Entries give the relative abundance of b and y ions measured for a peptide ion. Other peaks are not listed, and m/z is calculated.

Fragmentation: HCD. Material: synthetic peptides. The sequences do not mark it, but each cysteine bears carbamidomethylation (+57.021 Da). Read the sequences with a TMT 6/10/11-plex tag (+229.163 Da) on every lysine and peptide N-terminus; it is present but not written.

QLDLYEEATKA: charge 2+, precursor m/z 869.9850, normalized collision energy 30
447.313	20	y2
471.313	22	b2
548.361	23	y3
586.340	100	b3
619.398	31	y4
699.424	27	b4
748.440	21	y5
825.461	51	b10^2
862.487	33	b5
877.483	21	y6
991.530	17	b6
1040.546	21	y7
1120.572	17	b7
1153.630	45	y8
1191.609	12	b8
1268.657	12	y9
1292.657	7	b9

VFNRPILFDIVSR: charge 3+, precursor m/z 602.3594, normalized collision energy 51
175.119	94	y1
262.151	21	y2
329.239	100	b1
361.219	12	y3
373.729	10	b4^2
422.256	4	b5^2
474.303	73	y4
476.307	54	b2
478.798	12	b6^2
535.340	10	b7^2
589.330	22	y5
590.350	36	b3
608.874	5	b8^2
666.387	28	b9^2
736.399	14	y6
746.451	1	b4
772.464	2	b11^2
843.504	1	b5
849.483	14	y7
962.567	4	y8
1059.620	14	y9
1069.672	1	b7
1331.767	2	b9

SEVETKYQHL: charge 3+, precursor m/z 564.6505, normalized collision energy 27
269.161	37	y2
509.798	5	y6^2
566.834	26	b6^2
648.366	21	b7^2
712.395	100	b8^2

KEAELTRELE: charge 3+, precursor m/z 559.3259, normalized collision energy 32
148.060	11	y1
261.145	7	y2
294.218	9	b1^2
358.739	26	b2^2
394.258	11	b3^2
458.779	25	b4^2
515.321	21	b5^2
546.288	2	y4
565.845	13	b6^2
647.336	5	y5
760.420	100	y6
764.959	1	b9^2
889.463	6	y7
960.500	11	y8
1089.542	5	y9

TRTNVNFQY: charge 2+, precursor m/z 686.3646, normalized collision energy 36
182.081	12	y1
310.140	8	y2
331.218	5	b1
351.708	14	b4^2
401.243	7	b5^2
457.208	1	y3
458.264	100	b6^2
487.319	4	b2
531.798	42	b7^2
588.367	2	b3
595.828	67	b8^2
702.410	10	b4
801.478	11	b5
915.521	60	b6
1041.511	3	y8
1062.589	19	b7
1190.648	5	b8

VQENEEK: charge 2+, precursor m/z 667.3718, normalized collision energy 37
329.239	100	b1
376.276	63	y1
457.297	56	b2
505.318	49	y2
586.340	46	b3
634.361	29	y3
700.383	17	b4
748.404	46	y4
829.425	52	b5
877.446	35	y5
958.468	37	b6
1005.505	91	y6

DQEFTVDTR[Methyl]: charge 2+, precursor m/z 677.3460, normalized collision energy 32
189.135	6	y1
290.182	100	y2
345.197	7	b1
473.256	3	b2
602.298	7	b3
749.367	4	b4
752.394	2	y6
850.414	4	b5
949.483	2	b6
1009.495	2	y8
1064.510	35	b7